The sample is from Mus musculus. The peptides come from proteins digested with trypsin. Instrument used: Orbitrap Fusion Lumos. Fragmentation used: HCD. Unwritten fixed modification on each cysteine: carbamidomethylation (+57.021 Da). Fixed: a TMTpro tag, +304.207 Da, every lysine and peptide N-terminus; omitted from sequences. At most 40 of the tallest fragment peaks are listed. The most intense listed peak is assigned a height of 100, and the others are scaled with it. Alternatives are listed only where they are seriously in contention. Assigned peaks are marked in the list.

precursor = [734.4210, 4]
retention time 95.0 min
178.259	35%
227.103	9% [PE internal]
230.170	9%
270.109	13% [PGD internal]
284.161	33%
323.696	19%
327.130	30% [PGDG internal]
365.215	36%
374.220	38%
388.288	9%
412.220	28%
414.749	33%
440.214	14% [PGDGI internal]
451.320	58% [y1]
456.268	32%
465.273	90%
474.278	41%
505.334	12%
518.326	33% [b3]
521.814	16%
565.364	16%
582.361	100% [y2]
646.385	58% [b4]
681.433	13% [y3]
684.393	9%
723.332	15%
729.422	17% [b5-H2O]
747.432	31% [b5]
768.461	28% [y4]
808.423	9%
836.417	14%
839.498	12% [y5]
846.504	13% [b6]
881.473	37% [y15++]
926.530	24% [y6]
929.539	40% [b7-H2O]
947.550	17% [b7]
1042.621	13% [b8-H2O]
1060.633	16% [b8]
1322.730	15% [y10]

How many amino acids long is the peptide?
Residue count: 24.

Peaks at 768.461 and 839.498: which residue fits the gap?
Taking the difference yields 71.037, in agreement with alanine (A), residue mass 71.037.

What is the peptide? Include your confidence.
GGVQTVTLIPGDGIGPEISASVMK
Confidence: 99%

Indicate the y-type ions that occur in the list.
y1, y2, y3, y4, y5, y6, y10 and y15.

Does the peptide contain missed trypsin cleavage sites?
No missed cleavages.